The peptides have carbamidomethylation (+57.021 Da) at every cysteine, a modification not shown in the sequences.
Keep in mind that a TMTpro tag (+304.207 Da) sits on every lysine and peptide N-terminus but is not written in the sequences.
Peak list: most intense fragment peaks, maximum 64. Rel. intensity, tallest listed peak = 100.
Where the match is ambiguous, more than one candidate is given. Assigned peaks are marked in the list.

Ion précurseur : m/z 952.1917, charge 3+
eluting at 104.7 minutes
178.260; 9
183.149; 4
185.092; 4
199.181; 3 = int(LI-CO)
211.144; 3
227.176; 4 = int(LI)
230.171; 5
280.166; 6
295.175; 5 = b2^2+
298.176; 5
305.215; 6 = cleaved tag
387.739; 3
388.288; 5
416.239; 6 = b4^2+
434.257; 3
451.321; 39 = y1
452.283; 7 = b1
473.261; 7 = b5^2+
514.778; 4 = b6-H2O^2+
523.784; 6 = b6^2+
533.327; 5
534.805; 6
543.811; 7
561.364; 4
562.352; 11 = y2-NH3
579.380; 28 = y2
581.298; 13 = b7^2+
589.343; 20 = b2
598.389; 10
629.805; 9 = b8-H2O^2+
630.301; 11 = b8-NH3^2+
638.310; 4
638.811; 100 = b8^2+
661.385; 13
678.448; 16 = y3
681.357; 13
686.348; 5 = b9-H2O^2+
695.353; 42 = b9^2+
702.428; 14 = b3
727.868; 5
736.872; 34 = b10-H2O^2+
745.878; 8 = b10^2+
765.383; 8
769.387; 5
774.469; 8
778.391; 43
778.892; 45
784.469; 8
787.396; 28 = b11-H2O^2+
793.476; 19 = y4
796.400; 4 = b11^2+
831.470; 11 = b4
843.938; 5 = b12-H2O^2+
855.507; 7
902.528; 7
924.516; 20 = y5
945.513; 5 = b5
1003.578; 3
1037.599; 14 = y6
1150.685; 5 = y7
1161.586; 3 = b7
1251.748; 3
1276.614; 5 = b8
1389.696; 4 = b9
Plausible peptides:
#1 FHIENTDDLTTLIIMDVQK (0.99)
Mass error: +3.1 ppm | Matched intensity: 67% | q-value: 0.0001 | Taxon: Mus musculus | Order not fixed by the main ion series: none

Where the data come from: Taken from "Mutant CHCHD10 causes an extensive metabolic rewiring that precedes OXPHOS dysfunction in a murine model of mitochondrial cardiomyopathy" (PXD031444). Sample origin: Mus musculus. Sample conditions: material: heart. The digestion used trypsin. These are HCD spectra acquired on Orbitrap Fusion Lumos.